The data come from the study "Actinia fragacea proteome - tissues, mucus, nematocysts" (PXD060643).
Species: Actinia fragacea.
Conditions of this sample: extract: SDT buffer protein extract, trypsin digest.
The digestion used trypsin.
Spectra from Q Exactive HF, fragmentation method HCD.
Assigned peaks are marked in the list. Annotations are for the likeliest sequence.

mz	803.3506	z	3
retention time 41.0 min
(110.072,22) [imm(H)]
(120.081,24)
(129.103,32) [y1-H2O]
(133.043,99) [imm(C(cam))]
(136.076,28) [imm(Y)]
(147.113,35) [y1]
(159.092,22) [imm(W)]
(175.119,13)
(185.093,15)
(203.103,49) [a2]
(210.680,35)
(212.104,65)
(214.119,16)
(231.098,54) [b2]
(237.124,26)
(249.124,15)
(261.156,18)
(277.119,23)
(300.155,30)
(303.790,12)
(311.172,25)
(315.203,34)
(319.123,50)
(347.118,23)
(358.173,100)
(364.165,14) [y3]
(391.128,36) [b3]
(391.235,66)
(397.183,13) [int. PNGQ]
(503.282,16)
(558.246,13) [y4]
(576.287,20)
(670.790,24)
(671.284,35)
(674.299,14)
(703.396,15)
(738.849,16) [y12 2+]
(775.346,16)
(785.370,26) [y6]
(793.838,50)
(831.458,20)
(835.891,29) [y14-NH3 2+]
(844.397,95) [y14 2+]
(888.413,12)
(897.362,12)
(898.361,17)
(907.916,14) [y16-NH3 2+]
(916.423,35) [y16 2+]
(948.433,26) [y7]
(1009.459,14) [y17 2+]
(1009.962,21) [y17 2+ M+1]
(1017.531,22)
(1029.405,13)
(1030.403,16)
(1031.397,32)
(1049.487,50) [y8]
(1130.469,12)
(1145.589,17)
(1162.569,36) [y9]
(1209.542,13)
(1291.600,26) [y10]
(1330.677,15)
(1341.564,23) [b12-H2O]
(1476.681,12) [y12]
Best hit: TEC[+57.0215]WGSPNGQEITYNLH[+57.0215]GC[+57.0215]K
Match probability: 0.90
Other possibilities: none in contention
Chemical formula: C101H150N30O35S2
Theoretical neutral mass: 2407.0321 Da
Explained intensity: 46%
Cleavages seen: 13 of 19
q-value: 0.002
Neutral mass: 2407.030 Da